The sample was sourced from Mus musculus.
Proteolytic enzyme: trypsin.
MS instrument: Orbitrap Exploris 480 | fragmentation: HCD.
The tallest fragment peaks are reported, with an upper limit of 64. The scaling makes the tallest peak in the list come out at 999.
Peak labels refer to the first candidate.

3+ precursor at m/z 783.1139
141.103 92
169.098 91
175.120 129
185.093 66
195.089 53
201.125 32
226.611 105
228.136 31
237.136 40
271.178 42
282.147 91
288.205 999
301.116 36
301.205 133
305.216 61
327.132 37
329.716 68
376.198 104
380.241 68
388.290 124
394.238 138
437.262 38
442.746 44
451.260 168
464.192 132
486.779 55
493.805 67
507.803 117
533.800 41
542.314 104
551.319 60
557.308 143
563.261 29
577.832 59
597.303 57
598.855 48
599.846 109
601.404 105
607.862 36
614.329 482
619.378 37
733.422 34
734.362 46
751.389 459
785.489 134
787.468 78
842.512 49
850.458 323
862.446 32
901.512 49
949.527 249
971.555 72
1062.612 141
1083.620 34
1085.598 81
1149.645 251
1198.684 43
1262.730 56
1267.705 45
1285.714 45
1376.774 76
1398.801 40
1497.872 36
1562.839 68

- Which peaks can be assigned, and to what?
  175.120	y1 +R
288.205	y2 +I
557.308	y5 +PGD
614.329	y6 +G
751.389	y7 +H
376.198	y7 2+
850.458	y8 +V
949.527	y9 +V
1062.612	y10 +L
1149.645	y11 +S
1262.730	y12 +L
1376.774	y13 +N
1562.839	y15 +GE
185.093	b2 +(+42.01)-AA
282.147	b3 +P
785.489	b5 +AK(+304.21)
842.512	b6 +G
971.555	b7 +E
1085.598	b8 +N
1198.684	b9 +L
599.846	b9 2+
1285.714	b10 +S
1398.801	b11 +L
1497.872	b12 +V
271.178	y2-NH3
597.303	y6-NH3
734.362	y7-NH3
1267.705	b10-H2O
141.103	int(AP-CO)
169.098	int(AP)
195.089	int(HG)
201.125	int(LS)
228.136	int(NL)
237.136	int(VH)
301.116	int(GEN)
327.132	int(GPGD)
601.404	int(PAK(+304.21))
619.378	int(K(+304.21)GE)
733.422	int(K(+304.21)GEN)
787.468	int(PAK(+304.21)GE)
901.512	int(PAK(+304.21)GEN)
305.216	tag ion

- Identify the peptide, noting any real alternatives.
  1. (+42.01)-AAPAK(+304.21)GENLSLVVHGPGDIR, probability 0.99

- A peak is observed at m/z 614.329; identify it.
  It is y6 at m/z 614.329: the last 6 residues (GPGDIR), charge 1+.

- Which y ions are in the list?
  y1, y2, y5, y6, y7, y8, y9, y10, y11, y12, y13 and y15.

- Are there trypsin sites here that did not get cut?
  Cleavage did not occur after K5; the total is 1.